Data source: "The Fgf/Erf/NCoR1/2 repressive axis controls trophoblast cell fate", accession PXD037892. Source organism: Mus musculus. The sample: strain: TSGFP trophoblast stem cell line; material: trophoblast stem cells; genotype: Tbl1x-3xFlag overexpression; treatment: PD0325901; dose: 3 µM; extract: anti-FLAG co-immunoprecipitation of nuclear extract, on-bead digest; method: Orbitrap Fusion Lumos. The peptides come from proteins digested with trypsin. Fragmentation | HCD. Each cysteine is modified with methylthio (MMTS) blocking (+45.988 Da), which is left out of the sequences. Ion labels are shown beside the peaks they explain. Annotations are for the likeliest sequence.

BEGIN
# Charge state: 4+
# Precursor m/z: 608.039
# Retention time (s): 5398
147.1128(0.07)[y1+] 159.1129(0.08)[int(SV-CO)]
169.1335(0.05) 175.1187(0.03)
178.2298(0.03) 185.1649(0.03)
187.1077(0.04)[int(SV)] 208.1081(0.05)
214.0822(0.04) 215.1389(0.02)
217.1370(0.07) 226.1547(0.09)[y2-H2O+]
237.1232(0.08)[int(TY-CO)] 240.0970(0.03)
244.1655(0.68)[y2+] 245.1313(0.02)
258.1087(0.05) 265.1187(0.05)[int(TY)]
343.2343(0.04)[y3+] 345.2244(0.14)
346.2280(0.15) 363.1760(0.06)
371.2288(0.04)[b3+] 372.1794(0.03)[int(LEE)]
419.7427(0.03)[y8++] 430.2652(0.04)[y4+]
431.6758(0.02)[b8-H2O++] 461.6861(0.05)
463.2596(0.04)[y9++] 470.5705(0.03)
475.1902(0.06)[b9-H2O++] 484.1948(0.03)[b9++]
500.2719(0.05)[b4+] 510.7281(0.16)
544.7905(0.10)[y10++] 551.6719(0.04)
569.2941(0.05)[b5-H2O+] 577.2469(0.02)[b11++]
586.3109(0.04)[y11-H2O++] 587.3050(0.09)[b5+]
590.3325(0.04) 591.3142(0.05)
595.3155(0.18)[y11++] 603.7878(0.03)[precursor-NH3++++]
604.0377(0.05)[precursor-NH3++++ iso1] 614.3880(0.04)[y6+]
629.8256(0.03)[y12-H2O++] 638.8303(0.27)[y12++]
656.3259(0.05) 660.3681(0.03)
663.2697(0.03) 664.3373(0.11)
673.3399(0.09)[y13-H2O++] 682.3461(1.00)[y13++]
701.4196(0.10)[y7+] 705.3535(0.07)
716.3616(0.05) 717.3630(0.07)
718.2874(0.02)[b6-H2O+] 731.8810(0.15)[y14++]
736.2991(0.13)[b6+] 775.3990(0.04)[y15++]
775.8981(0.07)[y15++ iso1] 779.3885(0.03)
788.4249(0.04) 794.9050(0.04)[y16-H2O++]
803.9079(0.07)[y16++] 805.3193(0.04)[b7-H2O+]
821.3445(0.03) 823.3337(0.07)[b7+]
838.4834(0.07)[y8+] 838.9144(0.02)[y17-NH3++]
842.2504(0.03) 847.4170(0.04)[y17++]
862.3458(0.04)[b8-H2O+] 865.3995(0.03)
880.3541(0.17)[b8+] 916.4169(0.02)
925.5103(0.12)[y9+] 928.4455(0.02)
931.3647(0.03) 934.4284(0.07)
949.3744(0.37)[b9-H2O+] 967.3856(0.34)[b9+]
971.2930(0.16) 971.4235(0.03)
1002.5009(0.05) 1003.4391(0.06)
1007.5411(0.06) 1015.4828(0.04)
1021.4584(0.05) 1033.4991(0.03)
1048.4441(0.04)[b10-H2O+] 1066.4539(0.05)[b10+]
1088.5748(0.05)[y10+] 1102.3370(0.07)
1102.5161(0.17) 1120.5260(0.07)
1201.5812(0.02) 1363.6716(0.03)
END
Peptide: KLEESCSGSVSSTYSHSALSVPK
Probability correct: 0.99
Other possibilities: none
Calculated mass: 2428.1250 Da; Cleavages seen: 19 of 22; Protein: Transcriptional regulator ATRX (Atrx, Q61687); Residues: 329-351; Taxon: Mus musculus; Order taken from the database: K1-E3, A18-L19